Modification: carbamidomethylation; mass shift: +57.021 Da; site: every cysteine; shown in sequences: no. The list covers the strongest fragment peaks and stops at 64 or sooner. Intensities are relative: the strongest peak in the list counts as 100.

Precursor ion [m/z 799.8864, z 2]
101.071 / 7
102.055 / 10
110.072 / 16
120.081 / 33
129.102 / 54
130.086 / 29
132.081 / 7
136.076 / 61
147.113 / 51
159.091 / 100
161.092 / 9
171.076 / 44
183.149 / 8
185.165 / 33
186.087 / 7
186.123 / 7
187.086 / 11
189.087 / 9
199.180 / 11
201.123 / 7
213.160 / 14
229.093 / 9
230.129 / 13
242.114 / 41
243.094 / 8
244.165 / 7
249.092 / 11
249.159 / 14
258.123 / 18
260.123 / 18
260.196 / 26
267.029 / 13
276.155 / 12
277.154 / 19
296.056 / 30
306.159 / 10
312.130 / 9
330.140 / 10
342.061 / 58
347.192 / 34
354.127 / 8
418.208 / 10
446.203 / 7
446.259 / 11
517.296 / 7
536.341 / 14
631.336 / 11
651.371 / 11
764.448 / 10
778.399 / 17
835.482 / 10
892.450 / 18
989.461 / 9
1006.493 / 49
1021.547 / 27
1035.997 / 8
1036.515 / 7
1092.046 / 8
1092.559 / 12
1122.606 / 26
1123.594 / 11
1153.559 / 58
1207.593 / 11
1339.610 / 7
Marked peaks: y1 at 147.113; y2 at 260.196; y4 at 536.341; y5 at 651.371; y6 at 764.448; y7 at 835.482; y9 at 1021.547; y10 at 1122.606; b3 at 229.093; b4 at 330.140; y1-H2O at 129.102; y1-NH3 at 130.086; b4-H2O at 312.130; E immonium at 102.055; Y immonium at 136.076
Potential peptides:
- GGNTM(ox)TGEALDYLLK - confident, 99%
Chemical formula: C68H111N17O25S
Calculated mass: 1597.7658 Da
Precursor error: -4.7 ppm
Matched intensity: 29%
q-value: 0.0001
Protein: Collagen alpha-1(XII) chain (col12a1b, A0A8M6YUY1)
Position in protein: 212-226
Protein's organism: Danio rerio
Further peaks fit a co-eluting peptide: TSAWFNNFNAVAEK/2 at m/z 799.88, with b2 at 189.087; b3 at 260.123; y2 at 276.155; y3 at 347.192; b4 at 446.203; y4 at 446.259; y5 at 517.296; y6 at 631.336; y8 at 892.450; y9 at 1006.493; y10 at 1153.559

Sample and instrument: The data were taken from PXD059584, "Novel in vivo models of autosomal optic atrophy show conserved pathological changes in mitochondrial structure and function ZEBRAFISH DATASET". Organism: Danio rerio. Sample conditions: material: larval heads. enzyme=trypsin. The measurements were made on Q Exactive. Processing: isotope clusters collapsed and converted to charge 1; other peaks left as measured.